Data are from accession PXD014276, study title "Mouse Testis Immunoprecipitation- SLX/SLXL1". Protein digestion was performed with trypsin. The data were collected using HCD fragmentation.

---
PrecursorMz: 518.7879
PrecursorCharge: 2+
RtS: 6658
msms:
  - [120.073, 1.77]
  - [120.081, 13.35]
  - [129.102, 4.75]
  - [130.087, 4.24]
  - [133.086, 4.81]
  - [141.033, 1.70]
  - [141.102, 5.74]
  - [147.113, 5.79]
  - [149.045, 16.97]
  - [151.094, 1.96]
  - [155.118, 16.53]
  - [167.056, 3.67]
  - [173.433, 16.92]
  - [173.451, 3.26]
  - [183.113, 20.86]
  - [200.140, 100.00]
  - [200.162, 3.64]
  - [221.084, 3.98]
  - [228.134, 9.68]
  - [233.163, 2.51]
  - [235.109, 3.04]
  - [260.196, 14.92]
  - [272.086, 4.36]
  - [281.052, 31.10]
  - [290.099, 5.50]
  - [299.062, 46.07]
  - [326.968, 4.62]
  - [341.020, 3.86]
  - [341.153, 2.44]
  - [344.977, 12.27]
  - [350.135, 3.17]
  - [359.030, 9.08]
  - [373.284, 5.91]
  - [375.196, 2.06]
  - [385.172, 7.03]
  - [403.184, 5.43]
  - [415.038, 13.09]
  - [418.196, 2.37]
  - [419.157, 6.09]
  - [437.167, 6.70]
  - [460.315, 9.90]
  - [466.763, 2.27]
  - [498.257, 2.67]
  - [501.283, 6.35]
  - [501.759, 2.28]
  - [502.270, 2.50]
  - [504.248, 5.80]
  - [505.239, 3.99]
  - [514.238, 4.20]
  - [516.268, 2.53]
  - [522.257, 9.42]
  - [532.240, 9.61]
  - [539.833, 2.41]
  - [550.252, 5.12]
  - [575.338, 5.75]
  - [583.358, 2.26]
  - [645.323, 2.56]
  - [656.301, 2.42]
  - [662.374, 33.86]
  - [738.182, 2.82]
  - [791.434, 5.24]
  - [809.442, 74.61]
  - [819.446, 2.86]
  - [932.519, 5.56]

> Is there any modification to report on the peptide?
The answer is no.

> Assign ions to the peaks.
y1+ at 147.11 | y2+ at 260.20 | y3+ at 373.28 | y4+ at 460.32 | y5+ at 575.34 | y6+ at 662.37 | y7+ at 809.44 | b2+ at 228.13 | b3+ at 375.20 | y1-H2O+ at 129.10 | y1-NH3+ at 130.09 | y7-H2O+ at 791.43 | a2+ at 200.14 | int(FS) at 235.11 | int(SDS-H2O) at 272.09 | int(SDS) at 290.10 | int(FSD) at 350.14 | int(SDSL) at 403.18 | int(FSDS) at 437.17 | imm(F) at 120.08

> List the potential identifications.
NIFSDSLLK (prob. 0.99)